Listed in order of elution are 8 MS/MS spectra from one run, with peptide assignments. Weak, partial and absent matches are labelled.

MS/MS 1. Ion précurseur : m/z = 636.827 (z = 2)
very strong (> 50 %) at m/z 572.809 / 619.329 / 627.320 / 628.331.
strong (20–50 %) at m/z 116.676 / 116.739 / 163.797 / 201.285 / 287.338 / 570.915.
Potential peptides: no confident match

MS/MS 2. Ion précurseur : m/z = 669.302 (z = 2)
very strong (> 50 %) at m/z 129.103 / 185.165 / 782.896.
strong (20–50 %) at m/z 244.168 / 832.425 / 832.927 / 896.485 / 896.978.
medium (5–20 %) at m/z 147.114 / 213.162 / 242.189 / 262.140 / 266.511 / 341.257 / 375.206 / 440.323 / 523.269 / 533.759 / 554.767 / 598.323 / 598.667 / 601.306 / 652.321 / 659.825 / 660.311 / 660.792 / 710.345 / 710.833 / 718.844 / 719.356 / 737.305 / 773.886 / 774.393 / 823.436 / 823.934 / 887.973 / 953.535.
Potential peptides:
1) NDNHQQPEMPK | 90%
Assignments: y1 (147.11); y2 (244.17); y3 (375.21); y5 (601.31); y9++ (554.77); b6 (737.31); y1-H2O (129.10); precursor-NH3++ (660.79)

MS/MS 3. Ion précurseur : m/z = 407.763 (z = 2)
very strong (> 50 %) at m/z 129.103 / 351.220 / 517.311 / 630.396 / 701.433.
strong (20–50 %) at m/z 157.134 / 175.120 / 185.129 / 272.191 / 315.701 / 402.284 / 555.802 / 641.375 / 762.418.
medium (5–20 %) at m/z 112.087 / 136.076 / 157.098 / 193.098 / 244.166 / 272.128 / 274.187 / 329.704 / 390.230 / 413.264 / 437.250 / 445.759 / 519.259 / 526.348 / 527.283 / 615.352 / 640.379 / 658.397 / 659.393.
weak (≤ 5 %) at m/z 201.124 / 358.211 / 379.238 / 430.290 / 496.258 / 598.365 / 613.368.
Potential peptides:
1) IAIDKVR | 98%
Assignments: y1 (175.12); y2 (274.19); y3 (402.28); y4 (517.31); y5 (630.40); y5++ (315.70); y6 (701.43); y6++ (351.22); b2 (185.13); y5-NH3 (613.37); a2 (157.13); Imm-R-NH3 (112.09)

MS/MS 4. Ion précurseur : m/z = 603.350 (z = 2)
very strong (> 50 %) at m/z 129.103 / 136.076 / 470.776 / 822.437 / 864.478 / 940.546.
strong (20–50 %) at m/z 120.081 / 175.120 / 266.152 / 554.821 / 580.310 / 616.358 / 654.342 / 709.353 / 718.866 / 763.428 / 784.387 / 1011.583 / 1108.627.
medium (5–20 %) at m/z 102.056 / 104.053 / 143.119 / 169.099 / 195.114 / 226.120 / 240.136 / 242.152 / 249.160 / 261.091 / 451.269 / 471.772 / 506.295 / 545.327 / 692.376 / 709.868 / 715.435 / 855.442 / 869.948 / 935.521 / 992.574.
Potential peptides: unknown

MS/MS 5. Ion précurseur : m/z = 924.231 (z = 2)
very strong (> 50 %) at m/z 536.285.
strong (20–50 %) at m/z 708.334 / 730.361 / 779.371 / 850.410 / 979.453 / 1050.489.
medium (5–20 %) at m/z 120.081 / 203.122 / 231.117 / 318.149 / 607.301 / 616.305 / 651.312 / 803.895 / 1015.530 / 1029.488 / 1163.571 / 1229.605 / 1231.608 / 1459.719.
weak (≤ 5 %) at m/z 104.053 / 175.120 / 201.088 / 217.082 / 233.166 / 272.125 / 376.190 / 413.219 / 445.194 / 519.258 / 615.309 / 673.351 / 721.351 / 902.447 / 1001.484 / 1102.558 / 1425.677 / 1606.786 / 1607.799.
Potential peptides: unidentified

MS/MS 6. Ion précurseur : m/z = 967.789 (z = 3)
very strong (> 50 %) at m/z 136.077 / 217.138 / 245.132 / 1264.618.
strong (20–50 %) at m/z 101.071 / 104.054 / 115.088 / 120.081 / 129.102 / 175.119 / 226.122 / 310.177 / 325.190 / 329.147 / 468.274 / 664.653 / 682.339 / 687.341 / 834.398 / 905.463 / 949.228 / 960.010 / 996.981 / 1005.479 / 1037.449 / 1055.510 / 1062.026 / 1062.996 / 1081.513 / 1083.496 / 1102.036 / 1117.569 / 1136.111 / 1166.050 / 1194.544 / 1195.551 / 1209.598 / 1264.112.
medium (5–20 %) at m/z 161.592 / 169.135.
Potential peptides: unidentified

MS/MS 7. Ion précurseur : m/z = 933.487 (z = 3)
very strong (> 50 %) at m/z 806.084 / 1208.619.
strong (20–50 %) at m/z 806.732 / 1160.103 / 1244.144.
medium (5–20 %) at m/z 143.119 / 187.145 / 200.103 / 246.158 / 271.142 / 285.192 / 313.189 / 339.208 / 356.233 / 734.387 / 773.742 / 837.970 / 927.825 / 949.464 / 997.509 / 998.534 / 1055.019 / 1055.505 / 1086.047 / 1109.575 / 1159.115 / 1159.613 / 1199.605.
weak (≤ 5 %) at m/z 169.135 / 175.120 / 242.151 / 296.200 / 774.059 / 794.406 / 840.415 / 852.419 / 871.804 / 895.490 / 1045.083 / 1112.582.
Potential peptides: no confident match

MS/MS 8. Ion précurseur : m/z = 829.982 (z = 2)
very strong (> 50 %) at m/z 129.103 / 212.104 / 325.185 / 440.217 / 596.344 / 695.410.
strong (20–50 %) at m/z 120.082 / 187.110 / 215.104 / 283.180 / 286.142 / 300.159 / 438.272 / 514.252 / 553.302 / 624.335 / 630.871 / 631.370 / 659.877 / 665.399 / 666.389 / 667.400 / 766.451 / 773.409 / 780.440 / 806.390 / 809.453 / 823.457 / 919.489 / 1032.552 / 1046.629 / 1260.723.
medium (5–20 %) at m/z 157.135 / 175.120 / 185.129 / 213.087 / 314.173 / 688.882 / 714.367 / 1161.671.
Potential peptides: unassigned

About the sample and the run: Sample: Desulfofundulus sp. TPOSR. Sample conditions: strain: TPOSR (DSM 110707); genome: GCF_011393055.1; material: cells; treatment: lactate (20 mM) as electron donor; time: mid-exponential phase. Proteolysis was carried out with trypsin. Fragmentation was carried out by HCD, with Orbitrap Exploris 480 as the instrument.